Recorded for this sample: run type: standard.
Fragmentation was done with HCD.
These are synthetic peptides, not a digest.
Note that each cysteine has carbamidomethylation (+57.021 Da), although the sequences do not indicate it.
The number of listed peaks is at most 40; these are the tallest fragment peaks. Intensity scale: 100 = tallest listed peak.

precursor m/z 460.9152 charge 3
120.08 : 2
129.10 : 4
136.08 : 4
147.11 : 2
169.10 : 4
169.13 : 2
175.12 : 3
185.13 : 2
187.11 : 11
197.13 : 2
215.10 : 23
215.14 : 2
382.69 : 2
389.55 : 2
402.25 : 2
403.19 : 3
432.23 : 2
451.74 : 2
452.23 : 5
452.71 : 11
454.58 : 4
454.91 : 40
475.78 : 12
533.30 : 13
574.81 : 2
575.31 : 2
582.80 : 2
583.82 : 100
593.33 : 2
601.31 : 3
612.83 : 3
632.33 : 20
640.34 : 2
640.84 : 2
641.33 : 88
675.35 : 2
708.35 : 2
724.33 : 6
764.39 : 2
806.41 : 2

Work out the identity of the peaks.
{"imm(F)": 120.08, "y1": 175.12, "a2": 187.11, "b2": 215.10, "y9³⁺": 389.55, "y6²⁺": 402.25, "p-H2O³⁺": 454.91, "y7²⁺": 475.78, "y8²⁺": 533.30, "y9-H2O²⁺": 574.81, "y9-NH3²⁺": 575.31, "y9²⁺": 583.82, "y10-H2O²⁺": 632.33, "y10²⁺": 641.33}

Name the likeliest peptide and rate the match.
  VDTDFMQLKKR, 99%